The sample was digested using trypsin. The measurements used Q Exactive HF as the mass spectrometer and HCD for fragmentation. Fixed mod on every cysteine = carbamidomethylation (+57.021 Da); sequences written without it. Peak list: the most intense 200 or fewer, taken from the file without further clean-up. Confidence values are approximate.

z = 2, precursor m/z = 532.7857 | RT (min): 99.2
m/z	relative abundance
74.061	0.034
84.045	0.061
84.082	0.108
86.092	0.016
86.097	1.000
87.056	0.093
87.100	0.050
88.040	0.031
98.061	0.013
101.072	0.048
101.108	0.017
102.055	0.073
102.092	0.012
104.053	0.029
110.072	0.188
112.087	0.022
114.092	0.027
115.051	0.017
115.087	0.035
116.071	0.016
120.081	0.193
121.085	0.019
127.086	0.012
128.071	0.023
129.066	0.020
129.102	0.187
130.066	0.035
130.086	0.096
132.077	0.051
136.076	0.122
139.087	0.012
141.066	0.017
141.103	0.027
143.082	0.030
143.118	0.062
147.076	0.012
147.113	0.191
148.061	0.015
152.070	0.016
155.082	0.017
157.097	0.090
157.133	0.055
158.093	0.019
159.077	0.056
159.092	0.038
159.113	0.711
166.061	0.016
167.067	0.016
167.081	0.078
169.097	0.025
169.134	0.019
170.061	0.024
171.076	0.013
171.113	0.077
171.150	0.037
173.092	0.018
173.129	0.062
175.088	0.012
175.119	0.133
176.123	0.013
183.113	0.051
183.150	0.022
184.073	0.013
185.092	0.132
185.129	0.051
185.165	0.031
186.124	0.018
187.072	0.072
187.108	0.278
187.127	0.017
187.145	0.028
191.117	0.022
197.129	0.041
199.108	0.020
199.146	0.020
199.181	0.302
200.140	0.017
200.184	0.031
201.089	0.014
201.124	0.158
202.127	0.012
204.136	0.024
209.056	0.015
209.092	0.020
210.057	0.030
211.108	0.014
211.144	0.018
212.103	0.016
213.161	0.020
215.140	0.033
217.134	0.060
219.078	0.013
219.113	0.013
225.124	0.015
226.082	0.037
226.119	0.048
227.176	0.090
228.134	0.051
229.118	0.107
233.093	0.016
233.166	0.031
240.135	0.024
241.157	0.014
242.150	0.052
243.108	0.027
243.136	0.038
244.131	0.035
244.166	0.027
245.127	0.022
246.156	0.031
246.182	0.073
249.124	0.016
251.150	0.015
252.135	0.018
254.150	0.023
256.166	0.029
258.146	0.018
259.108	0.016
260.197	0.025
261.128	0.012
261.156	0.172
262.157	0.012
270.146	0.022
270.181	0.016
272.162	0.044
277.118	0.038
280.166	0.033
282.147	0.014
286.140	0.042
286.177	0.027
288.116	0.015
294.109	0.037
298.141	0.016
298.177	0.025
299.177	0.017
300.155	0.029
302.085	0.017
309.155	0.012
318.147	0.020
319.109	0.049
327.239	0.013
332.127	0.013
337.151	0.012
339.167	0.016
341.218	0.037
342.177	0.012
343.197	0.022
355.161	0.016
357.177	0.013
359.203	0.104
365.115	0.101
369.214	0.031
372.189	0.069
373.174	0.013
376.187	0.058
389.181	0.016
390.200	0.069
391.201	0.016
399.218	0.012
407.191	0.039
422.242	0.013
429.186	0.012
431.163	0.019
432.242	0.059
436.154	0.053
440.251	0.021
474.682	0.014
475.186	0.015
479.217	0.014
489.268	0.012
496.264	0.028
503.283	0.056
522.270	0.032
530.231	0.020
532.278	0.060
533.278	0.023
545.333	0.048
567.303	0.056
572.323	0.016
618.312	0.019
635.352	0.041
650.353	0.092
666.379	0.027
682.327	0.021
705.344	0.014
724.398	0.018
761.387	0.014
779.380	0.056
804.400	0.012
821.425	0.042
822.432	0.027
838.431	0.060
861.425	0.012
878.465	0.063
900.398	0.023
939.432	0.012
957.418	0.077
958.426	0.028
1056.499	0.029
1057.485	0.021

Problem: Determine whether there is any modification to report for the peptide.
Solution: Nope.

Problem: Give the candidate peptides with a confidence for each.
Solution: SVVEFLENK, probability 0.99

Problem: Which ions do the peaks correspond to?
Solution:
  147.113 y1
  261.156 y2
  390.200 y3
  503.283 y4
  650.353 y5
  878.465 y7
  489.268 y8++
  187.108 b2
  286.177 b3
  129.102 y1-H2O
  130.086 y1-NH3
  244.131 y2-NH3
  372.189 y3-H2O
  373.174 y3-NH3
  761.387 y6-H2O
  169.097 b2-H2O
  159.113 a2
  339.167 int LEN-H2O
  357.177 int LEN
  376.187 int VEF
  84.045 immonium E-H2O
  84.082 immonium K-NH3
  86.097 immonium L/I
  87.056 immonium N
  101.108 immonium K
  102.055 immonium E
  120.081 immonium F
  87.100 immonium L/I isotope
  121.085 immonium F isotope
  262.157 y2 isotope
  391.201 y3 isotope

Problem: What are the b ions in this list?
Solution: b2 and b3.

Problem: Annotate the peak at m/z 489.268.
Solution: The ion y8++ gives the peak at m/z 489.268; it corresponds to the last 8 residues (VVEFLENK), charge 2+.

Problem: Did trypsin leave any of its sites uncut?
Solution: Zero missed sites.